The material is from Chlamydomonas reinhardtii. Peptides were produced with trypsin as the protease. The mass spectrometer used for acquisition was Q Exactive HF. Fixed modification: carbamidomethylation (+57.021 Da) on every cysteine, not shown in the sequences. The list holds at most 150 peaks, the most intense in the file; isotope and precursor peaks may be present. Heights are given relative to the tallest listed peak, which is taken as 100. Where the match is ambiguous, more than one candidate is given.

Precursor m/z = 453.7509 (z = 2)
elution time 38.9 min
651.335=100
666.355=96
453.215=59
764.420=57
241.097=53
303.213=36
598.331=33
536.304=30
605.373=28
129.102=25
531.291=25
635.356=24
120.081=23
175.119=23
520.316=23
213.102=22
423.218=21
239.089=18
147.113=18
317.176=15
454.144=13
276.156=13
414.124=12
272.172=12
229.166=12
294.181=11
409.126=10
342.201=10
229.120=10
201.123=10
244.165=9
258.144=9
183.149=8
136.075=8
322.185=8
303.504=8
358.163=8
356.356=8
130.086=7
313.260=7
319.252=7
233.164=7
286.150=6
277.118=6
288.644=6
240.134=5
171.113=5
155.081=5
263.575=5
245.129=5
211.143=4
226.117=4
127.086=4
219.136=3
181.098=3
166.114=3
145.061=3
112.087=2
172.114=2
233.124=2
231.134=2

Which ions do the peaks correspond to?
147.113 y(1); 276.156 y(2); 423.218 y(3); 536.304 y(4); 651.335 y(5); 764.420 y(6); 129.102 y(1)-H2O; 130.086 y(1)-NH3; 258.144 y(2)-H2O; 342.201 int LDL; 120.081 Imm-F

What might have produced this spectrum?
AALDLFEK
Probability correct: 0.99

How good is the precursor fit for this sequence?
By calculation the m/z is 453.7502, which means an error of +1.6 ppm.

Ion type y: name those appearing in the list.
y1, y2, y3, y4, y5 and y6.